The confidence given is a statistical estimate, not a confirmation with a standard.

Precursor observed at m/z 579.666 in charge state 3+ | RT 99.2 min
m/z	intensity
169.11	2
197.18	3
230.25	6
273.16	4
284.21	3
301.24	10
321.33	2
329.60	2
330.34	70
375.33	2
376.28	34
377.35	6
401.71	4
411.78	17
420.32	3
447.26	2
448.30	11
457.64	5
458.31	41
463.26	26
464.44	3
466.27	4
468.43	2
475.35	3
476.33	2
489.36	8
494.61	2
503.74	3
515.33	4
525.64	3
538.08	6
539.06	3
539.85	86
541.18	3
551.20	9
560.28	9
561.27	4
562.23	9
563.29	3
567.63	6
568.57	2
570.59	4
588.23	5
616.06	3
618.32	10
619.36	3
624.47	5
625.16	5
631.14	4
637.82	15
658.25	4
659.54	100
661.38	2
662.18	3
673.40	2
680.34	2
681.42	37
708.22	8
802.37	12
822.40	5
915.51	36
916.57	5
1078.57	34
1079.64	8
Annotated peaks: y_1 (376.28), y_2 (463.26), y_3 (562.23), y_4 (659.54), y_4++ (330.34), y_5 (822.40), y_5++ (411.78), y_6++ (468.43), b_3 (560.28), b_4 (673.40), b_5 (802.37), b_5++ (401.71), b_6 (915.51), b_6++ (458.31), b_7 (1078.57), b_7++ (539.85), b_9++ (637.82), b_10++ (681.42), y_1 iso1 (377.35), y_2 iso1 (464.44), b_3 iso1 (561.27), y_3 iso1 (563.29), b_6 iso1 (916.57), b_7 iso1 (1079.64)
Hits:
- (tmt)-DQSIEIYPVSK(tmt), probability 99%
Modifications: a TMT 6/10/11-plex tag on the N-terminus and a TMT 6/10/11-plex tag on K11; Chemical formula: C73[13C]8H131N15[15N]2O24; Matched intensity: 77%; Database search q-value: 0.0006; From protein: PH domain-containing protein (PAPYR_4931, A0ABQ8UIS6); Location: 110-120; Species: Paratrimastix pyriformis

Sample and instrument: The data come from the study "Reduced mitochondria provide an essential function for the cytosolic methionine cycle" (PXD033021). Derived from Paratrimastix pyriformis. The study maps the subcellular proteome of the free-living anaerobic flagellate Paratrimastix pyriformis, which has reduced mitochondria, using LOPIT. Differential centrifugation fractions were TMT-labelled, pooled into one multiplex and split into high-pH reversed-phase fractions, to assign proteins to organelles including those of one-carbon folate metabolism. Experimental condition: material: cells; tmt channels: differential centrifugation subcellular fractions (LOPIT). Protease: trypsin. The fragmentation method was CID, and the measurements were made on Orbitrap Fusion. Fragment tolerance: 0.5 m/z.